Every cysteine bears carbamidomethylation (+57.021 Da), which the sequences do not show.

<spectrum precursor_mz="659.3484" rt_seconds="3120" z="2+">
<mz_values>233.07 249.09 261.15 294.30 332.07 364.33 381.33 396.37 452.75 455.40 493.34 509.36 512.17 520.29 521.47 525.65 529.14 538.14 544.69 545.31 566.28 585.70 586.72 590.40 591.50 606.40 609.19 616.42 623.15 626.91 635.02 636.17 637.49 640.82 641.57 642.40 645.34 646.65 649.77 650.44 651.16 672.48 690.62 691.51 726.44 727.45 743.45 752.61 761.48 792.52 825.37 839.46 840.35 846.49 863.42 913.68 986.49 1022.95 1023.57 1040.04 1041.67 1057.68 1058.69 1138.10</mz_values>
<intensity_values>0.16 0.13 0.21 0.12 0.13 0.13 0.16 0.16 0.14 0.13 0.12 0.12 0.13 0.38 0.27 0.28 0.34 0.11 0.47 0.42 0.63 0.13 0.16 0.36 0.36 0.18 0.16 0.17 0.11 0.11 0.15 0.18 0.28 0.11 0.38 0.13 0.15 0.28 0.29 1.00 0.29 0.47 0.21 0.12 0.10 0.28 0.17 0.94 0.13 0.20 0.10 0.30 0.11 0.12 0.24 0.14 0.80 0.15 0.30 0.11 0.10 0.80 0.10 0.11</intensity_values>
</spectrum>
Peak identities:
y2+ 294.30
y3+ 381.33
y4+ 509.36
y7+ 752.61
y8+ 839.46
y9+ 986.49
y10+ 1057.68
y10++ 529.14
b2+ 261.15
b3+ 332.07
a2+ 233.07
b5+ or y5+ 566.28
p-H2O++ 650.44
y8+ M+1 840.35
y10+ M+1 1058.69
Peptide call: FIAFSGEGQSLR(+6) [99%]
Mods: a heavy SILAC label on R12
Chemical formula: C53[13C]6H90N16O18
Calculated mass: 1316.6820 Da
Mass error: +0.2 ppm
Cleavages seen: 7 of 11
Organism: Mus musculus
Precursor neutral mass: 1316.682 Da
Order not fixed by the main ion series: F1-I2, G6-G8, L11-R12

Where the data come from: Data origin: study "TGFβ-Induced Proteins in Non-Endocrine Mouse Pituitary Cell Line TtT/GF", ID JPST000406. Species: Mus musculus. The protease used was trypsin. Instrument of acquisition: LTQ Orbitrap. The fragment scans are low resolution (about ±0.5 m/z).